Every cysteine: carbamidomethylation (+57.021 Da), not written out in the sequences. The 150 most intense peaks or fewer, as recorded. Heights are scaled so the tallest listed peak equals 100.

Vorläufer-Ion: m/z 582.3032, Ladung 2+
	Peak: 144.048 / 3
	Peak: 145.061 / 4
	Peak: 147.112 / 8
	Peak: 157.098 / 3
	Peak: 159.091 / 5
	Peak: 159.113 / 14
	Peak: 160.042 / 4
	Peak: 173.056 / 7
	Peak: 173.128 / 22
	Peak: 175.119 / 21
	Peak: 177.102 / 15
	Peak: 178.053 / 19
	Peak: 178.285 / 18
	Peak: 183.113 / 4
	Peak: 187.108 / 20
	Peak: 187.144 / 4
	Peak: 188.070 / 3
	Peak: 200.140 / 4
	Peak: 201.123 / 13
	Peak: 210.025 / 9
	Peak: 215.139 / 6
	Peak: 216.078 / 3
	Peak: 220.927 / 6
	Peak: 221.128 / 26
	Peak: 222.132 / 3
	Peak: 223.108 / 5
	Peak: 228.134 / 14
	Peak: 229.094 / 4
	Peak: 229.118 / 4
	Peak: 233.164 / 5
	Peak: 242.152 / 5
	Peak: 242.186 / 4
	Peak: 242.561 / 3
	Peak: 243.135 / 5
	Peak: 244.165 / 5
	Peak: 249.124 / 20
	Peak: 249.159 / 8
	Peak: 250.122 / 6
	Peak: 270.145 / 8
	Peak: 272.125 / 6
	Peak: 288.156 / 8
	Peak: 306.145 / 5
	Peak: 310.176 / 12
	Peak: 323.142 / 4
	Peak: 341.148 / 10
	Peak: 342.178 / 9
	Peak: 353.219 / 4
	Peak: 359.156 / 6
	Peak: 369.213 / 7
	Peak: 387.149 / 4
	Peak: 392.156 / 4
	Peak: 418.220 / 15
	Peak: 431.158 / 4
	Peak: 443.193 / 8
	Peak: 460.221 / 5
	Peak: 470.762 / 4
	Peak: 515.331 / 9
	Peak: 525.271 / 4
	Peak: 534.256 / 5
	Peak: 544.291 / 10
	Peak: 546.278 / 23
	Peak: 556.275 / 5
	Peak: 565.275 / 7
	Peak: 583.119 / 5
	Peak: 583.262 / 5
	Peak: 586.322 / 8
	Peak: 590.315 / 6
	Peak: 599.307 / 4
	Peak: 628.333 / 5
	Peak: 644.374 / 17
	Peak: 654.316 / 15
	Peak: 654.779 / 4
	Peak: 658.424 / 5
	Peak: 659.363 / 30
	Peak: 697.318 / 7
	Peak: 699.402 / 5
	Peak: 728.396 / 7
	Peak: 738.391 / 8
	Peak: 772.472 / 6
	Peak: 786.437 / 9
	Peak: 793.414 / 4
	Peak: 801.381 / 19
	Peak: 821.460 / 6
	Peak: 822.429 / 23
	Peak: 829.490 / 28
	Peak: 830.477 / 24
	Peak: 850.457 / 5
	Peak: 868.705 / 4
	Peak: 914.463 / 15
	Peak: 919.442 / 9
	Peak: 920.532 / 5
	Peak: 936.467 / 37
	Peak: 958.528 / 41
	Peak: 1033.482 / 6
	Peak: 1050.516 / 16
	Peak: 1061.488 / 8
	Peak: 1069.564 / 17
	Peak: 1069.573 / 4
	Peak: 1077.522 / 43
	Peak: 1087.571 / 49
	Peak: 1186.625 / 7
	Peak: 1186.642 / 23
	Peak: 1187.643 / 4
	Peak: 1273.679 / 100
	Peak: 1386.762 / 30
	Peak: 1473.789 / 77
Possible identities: {"LNNYLQGWR": 0.99}
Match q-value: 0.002
Observed mass: 1162.592 Da
Residues the ladder does not order: G7-W8
Assignments: immonium W at 159.091; y1 at 175.119; a2 at 200.140; b2 at 228.134; b3 at 342.178; y3 at 418.220; y7-NH3²⁺ at 460.221; y4 at 546.278; y5 at 659.363; y6 at 822.429; y7-NH3 at 919.442; y7 at 936.467; y8-NH3 at 1033.482; y8 at 1050.516

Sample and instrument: Sample species: Mus musculus. The sample: strain: EGFP-SSC cell line; material: spermatogonial stem cell lysate; treatment: H3K9me2 peptide bait; time: 48 h differentiation co-culture; extract: biotin-streptavidin peptide pull-down, on-bead digest. Peptides were produced with trypsin as the protease. What were the spectra measured on? Orbitrap Fusion Lumos. Where isotope peaks gave a fragment's charge, it was converted to its singly charged m/z.